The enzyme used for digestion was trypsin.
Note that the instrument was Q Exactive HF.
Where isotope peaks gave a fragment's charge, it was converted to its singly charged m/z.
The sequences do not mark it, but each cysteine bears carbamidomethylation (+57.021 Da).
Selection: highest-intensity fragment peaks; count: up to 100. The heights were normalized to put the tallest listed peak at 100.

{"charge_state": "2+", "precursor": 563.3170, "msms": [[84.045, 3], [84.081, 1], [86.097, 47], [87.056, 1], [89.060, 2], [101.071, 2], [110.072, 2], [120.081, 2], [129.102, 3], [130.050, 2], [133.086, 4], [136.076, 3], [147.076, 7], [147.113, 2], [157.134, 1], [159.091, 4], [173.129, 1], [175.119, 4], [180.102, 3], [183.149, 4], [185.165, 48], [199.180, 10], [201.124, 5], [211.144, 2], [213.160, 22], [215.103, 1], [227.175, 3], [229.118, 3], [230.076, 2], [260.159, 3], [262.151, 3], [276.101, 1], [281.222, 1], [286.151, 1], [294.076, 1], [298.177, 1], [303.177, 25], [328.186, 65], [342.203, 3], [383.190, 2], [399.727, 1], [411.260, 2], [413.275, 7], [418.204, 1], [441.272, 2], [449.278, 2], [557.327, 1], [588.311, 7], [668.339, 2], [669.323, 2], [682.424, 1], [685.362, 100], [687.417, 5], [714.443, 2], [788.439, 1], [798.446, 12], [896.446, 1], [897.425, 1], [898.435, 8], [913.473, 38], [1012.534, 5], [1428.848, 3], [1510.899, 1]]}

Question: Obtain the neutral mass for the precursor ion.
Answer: 1124.619 Da, which is the difference m/z − 1.00728 multiplied by 2.

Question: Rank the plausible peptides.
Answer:
1. LVDLPGLDQR - confident

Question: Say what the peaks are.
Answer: 685.362 [y6] | 328.186 [b3] | 185.165 [a2] | 86.097 [L/I immonium] | 913.473 [y8] | 303.177 [y2] | 213.160 [b2] | 798.446 [y7] | 413.275 [a4] | 588.311 [y5] | 201.124 [internal DL-CO] | 1012.534 [y9] | 175.119 [y1] | 183.149 [internal LP-CO] | 84.045 [Q-NH3 immonium] | 229.118 [internal DL] | 383.190 [internal DLPG] | 668.339 [y6-NH3] | 441.272 [b4] | 101.071 [Q immonium] | 211.144 [internal LP] | 418.204 [y3] | 399.727 [y7^2+] | 286.151 [y2-NH3] | 215.103 [internal VD] | 896.446 [y8-NH3]

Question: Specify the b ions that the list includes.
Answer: b2, b3 and b4.